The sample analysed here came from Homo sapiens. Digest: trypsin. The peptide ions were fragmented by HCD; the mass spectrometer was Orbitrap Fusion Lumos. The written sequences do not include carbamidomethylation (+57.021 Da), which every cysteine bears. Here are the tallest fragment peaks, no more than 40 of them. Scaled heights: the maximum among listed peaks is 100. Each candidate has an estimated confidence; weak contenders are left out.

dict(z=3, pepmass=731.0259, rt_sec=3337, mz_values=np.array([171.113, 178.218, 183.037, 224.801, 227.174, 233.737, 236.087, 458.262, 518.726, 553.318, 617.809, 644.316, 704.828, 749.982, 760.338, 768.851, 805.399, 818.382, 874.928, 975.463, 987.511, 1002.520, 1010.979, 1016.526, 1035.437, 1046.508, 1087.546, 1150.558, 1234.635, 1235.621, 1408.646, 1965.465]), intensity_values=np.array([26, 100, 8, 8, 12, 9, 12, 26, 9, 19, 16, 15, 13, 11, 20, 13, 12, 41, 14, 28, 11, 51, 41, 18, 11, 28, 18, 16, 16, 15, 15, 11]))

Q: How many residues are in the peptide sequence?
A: 18 residues.

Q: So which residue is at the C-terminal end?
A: Lysine, K.

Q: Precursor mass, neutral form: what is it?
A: Taking the proton mass 1.00728 off the m/z and then multiplying by 3 gives 2190.056 Da.

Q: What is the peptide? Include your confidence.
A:
* VAASNIVQMK(gg)DDHDKMFK: 95%

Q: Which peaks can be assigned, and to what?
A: 171.113: b2 | 553.318: y4 | 704.828: y10 2+ | 760.338: y11-NH3 2+ | 768.851: y11 2+ | 805.399: y6 | 818.382: y12 2+ | 874.928: y13 2+ | 975.463: y15 2+ | 1010.979: y16 2+ | 1035.437: y8 | 1046.508: y17 2+ | 1408.646: y10

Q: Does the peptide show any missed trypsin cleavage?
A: The enzyme failed to cut after K15, giving a count of 1.

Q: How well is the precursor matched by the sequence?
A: Using the theoretical m/z of 731.0260, one obtains an error of -0.1 ppm.

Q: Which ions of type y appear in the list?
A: y4, y6, y8, y10, y11, y12, y13, y15, y16 and y17.

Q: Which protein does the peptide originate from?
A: Proteasome subunit beta type-2 (PSMB2, P49721), residues 20 to 37.